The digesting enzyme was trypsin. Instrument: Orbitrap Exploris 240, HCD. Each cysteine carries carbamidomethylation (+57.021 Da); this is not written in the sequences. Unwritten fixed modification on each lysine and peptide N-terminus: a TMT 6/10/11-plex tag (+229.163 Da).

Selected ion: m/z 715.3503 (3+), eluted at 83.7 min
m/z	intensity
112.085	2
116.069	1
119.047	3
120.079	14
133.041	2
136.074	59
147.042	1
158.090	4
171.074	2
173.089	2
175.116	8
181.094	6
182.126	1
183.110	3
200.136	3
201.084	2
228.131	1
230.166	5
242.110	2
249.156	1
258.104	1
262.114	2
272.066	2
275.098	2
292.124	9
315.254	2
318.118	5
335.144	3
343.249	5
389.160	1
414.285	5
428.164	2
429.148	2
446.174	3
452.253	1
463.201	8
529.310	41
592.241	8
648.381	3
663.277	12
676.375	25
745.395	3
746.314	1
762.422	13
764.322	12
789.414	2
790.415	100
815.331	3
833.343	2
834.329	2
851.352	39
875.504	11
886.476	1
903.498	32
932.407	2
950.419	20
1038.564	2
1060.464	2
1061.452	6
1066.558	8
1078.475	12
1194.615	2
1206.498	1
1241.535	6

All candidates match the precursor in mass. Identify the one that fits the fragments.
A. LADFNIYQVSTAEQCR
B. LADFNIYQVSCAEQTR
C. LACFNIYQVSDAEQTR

A, that is, LADFNIYQVSTAEQCR. Compare the matched b and y ions: 18 for A, 14 for B and 3 for C.

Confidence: almost certain, 99%
Peak identities:
- y1, 175.116
- y2, 335.144
- y3, 463.201
- y4, 592.241
- y5, 663.277
- y6, 764.322
- y7, 851.352
- y8, 950.419
- y9, 1078.475
- y10, 1241.535
- b1, 343.249
- b2, 414.285
- b3, 529.310
- b4, 676.375
- b5, 790.415
- b6, 903.498
- b7, 1066.558
- b8, 1194.615
- y1-NH3, 158.090
- y2-NH3, 318.118
- y3-NH3, 446.174
- y6-H2O, 746.314
- y7-H2O, 833.343
- y7-NH3, 834.329
- y8-H2O, 932.407
- y9-H2O, 1060.464
- y9-NH3, 1061.452
- b6-NH3, 886.476
- a1, 315.254
- a4, 648.381
- a5, 762.422
- a6, 875.504
- a7, 1038.564
- internal TA, 173.089
- internal NI-CO, 200.136
- internal AE, 201.084
- internal NI, 228.131
- internal EQ, 258.104
- internal FN, 262.114
- internal YQ, 292.124
- internal STAE, 389.160
- R-NH3 immonium, 112.085
- F immonium, 120.079
- C(cam) immonium, 133.041
- Y immonium, 136.074
- cleaved tag, 230.166